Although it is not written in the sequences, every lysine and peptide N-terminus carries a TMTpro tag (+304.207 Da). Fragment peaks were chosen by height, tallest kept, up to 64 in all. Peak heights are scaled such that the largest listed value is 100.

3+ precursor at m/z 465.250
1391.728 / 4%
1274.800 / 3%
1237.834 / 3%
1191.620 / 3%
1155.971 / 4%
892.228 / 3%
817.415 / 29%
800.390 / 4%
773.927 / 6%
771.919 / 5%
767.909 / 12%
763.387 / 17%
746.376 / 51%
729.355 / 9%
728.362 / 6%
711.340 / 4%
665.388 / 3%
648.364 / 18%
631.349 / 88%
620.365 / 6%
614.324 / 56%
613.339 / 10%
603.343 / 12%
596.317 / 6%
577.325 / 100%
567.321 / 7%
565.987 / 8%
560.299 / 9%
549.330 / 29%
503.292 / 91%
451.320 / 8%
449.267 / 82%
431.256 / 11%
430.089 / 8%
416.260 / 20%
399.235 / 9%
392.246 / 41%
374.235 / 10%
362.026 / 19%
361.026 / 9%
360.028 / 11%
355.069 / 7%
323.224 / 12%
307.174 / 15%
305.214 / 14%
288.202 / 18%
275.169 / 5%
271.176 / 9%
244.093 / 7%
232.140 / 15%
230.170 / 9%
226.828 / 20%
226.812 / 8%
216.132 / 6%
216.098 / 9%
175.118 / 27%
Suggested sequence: SGQADQSQIR
Probability: 0.99
Formula: C50[13C]7H97N17[15N]2O21; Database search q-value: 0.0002; Protein: Uncharacterized protein (Bd0523, Q6MQE7); Organism: Bdellovibrio bacteriovorus; Order not fixed by the main ion series: none
Annotation: [(175.118, "y1"), (216.098, "internal-QS"), (244.093, "internal-DQ"), (271.176, "y2-NH3"), (288.202, "y2"), (305.214, "cleaved tag"), (307.174, "y5-H2O++"), (392.246, "b1"), (399.235, "y3-NH3"), (416.260, "y3"), (431.256, "b2-H2O"), (449.267, "b2"), (503.292, "y4"), (549.330, "a3"), (560.299, "b3-NH3"), (577.325, "b3"), (613.339, "y5-H2O"), (614.324, "y5-NH3"), (620.365, "a4"), (631.349, "y5"), (648.364, "b4"), (728.362, "y6-H2O"), (729.355, "y6-NH3"), (746.376, "y6"), (763.387, "b5"), (800.390, "y7-NH3"), (817.415, "y7")]

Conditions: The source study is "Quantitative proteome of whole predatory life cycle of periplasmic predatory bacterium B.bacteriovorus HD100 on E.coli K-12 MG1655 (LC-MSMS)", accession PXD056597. The biological source of the sample is Bdellovibrio bacteriovorus HD100. Proteolysis: trypsin. Spectra from Orbitrap Fusion Lumos.